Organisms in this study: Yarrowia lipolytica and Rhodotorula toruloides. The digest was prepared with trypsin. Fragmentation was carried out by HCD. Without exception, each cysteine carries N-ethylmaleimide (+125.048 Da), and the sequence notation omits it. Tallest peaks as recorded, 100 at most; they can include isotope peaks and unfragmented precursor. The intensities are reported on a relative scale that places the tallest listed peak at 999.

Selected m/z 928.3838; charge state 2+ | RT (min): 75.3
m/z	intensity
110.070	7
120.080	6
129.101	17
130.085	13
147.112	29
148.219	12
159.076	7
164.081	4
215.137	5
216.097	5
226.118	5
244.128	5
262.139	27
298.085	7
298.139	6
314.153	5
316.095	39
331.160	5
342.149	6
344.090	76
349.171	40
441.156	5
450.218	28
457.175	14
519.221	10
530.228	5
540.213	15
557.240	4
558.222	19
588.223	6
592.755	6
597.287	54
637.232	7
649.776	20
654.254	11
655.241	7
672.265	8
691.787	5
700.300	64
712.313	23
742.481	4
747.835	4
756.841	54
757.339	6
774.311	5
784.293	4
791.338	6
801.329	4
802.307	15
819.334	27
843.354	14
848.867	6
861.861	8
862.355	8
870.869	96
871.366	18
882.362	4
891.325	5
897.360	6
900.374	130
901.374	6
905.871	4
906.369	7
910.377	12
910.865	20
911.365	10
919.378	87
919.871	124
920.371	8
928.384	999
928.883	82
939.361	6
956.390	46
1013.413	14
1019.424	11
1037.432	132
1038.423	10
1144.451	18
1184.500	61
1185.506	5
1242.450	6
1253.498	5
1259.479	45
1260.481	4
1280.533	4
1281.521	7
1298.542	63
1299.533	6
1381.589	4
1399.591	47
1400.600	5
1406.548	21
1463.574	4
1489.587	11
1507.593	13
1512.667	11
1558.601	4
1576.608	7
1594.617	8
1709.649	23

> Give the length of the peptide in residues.
Length: 15 residues.

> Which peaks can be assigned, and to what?
y1 147.112, y2 262.139, y3 349.171, y4 450.218, y5 597.287, y6 712.313, y7 843.354, y8 900.374, y9 1037.432, y9^2 519.221, y10 1184.500, y10^2 592.755, y11 1298.542, y11^2 649.776, y12 1399.591, y12^2 700.300, y13 1512.667, y13^2 756.841, y14^2 870.869, b2 344.090, b3 457.175, b4 558.222, b5 672.265, b6 819.334, b7 956.390, b8 1013.413, b9 1144.451, b10 1259.479, b11 1406.548, b12 1507.593, b13 1594.617, b14 1709.649, y1-H2O 129.101, y1-NH3 130.085, y2-H2O 244.128, y3-H2O 331.160, y8-H2O 882.362, y9-H2O 1019.424, y11-H2O 1280.533, y11-NH3 1281.521, y12-H2O 1381.589, y12-NH3^2 691.787, y13-H2O^2 747.835, y14-H2O^2 861.861, b4-H2O 540.213, b5-H2O 654.254, b5-NH3 655.241, b6-H2O 801.329, b6-NH3 802.307, b7-NH3 939.361, b10-NH3 1242.450, b12-H2O 1489.587, b13-H2O 1576.608, a2 316.095, a4 530.228, a6 791.338, precursor-H2O^2 919.378, precursor-NH3^2 919.871, precursor^2 928.384, LT internal 215.137, TN internal 216.097, CL-CO internal 314.153, CL internal 342.149, HGMD internal 441.156, CLTN internal 557.240, H immonium 110.070, F immonium 120.080, y13^2 isotope 757.339, y14^2 isotope 871.366, y8 isotope 901.374, precursor-NH3^2 isotope 920.371, precursor^2 isotope 928.883, y10 isotope 1185.506, b10 isotope 1260.481, y12 isotope 1400.600

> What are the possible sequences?
N(+0.98)CLTNFHGMDFTSDK
Probability: 0.99

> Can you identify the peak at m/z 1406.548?
The identity of the m/z 1406.548 peak is b11: the first 11 residues (NCLTNFHGMDF), charge 1+.